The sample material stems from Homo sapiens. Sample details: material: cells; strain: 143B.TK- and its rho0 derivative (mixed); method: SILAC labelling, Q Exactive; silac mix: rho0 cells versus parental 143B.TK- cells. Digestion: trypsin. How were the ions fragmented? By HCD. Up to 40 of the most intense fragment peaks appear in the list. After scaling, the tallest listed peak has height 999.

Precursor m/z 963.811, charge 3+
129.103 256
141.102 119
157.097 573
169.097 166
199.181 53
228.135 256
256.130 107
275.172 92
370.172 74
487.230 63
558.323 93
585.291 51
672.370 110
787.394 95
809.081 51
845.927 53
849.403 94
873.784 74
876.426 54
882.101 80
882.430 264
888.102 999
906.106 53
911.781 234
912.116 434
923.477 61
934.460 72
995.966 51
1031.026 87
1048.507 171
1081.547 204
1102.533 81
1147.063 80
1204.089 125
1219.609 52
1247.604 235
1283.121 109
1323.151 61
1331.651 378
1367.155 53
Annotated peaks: a1 (129.103) | int AP-CO (141.102) | b1 (157.097) | int AP (169.097) | b2 (228.135) | int PAS (256.130) | y2 (275.172) | int PASN (370.172) | y5 (558.323) | y6 (672.370) | y7 (787.394) | y25³⁺ (888.102) | y26³⁺ (911.781) | y26³⁺ iso1 (912.116) | y17²⁺ (923.477) | y8 (934.460) | y19²⁺ (1031.026) | y9 (1048.507) | y20²⁺ (1081.547) | y21²⁺ (1147.063) | y22²⁺ (1204.089) | y23²⁺ (1247.604) | y24²⁺ (1283.121) | y25²⁺ (1331.651)
Ranked matches:
1. [+43.0058]-LAPASNMTSQRPVSSTGINFDNPSVQK [0.99]
Monoisotopic mass: 2888.4087 Da | Bonds covered: 15 of 26 | Neutral mass: 2888.411 Da | Order not shown by the fragments: S9-Q10, R11-I18, P23-V25, Q26-K27